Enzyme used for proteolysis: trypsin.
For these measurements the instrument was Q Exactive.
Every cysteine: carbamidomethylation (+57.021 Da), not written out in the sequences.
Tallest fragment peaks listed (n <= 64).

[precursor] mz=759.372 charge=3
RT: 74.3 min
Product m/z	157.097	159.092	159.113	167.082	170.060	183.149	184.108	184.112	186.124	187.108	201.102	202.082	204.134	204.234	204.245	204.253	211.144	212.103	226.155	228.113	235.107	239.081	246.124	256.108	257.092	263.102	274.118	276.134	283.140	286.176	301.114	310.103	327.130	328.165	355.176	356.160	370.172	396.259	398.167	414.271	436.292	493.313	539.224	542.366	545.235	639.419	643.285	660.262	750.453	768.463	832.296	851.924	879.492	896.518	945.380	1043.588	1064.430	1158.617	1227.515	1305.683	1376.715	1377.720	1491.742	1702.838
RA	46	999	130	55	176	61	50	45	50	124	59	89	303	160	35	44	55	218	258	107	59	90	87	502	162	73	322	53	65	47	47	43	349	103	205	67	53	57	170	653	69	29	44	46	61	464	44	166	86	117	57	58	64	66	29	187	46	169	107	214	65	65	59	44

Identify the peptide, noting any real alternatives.
WSVSNPNDAFDFQEPKPIGK - 0.99

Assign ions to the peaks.
imm. W	159.092
y3 2+	159.113
int PI-CO	183.149
int NP-CO	184.108
y2-H2O	186.124
y2-NH3	187.108
int SN	202.082
y2	204.134
int PI	211.144
int NP	212.103
int PK	226.155
int FD-CO	235.107
a2	246.124
b2-H2O	256.108
int FD	263.102
b2	274.118
int FQ	276.134
int NDA	301.114
int PND	327.130
b3-H2O	355.176
y4-H2O	396.259
int PNDA	398.167
y4	414.271
int PKPI	436.292
int PKPIG	493.313
y5	542.366
int PNDAF	545.235
y6	639.419
int PNDAFD	660.262
y7-H2O	750.453
y7	768.463
y15 2+	851.924
y8-NH3	879.492
y8	896.518
y9	1043.588
y10	1158.617
y11	1305.683
y12	1376.715
y12 iso1	1377.720
y13	1491.742
y15	1702.838

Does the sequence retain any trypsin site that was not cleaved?
No site was missed.

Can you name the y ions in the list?
y2, y3, y4, y5, y6, y7, y8, y9, y10, y11, y12, y13 and y15.

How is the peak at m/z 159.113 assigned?
The peak at m/z 159.113 comes from y3 2+, that is, the last 3 residues (IGK), charge 2+.